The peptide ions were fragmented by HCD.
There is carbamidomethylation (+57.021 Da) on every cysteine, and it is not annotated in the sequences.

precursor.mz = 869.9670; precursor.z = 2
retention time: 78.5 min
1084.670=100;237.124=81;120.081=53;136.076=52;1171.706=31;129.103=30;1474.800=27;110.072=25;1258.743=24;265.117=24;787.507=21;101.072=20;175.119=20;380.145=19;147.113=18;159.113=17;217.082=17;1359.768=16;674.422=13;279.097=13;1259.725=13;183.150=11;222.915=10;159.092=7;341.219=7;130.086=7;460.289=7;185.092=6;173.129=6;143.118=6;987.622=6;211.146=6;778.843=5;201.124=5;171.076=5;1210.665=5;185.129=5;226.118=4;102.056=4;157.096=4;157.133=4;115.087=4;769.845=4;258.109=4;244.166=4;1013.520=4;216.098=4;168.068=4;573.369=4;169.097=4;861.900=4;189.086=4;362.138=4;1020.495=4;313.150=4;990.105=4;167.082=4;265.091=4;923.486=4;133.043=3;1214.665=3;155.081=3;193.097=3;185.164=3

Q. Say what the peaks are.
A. {"y10": 1084.670, "a2": 237.124, "immonium Y": 136.076, "y11": 1171.706, "y14": 1474.800, "y12": 1258.743, "b2": 265.117, "y7": 787.507, "y1": 175.119, "b3": 380.145, "int(DT)": 217.082, "y13": 1359.768, "y6": 674.422, "int(YD)": 279.097, "y4": 460.289, "int(SP)": 185.092, "int(SI-CO)": 173.129, "y9": 987.622, "int(SI)": 201.124, "int(TS-H2O)": 171.076, "int(AI)": 185.129, "int(SP-CO)": 157.096, "int(AI-CO)": 157.133, "y5": 573.369, "int(TS)": 189.086, "b3-H2O": 362.138, "int(SP-H2O)": 167.082}

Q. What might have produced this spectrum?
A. TYDTSSPSILTLTAIR, 99%

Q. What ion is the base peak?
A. For m/z 1084.670, the assignment is y10: the last 10 residues (PSILTLTAIR), charge 1+.

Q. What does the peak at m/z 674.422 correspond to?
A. The m/z 674.422 peak is y6, meaning the last 6 residues (TLTAIR), charge 1+.

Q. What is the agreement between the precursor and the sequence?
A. Since the calculated m/z is 869.9647, the error works out to +2.6 ppm.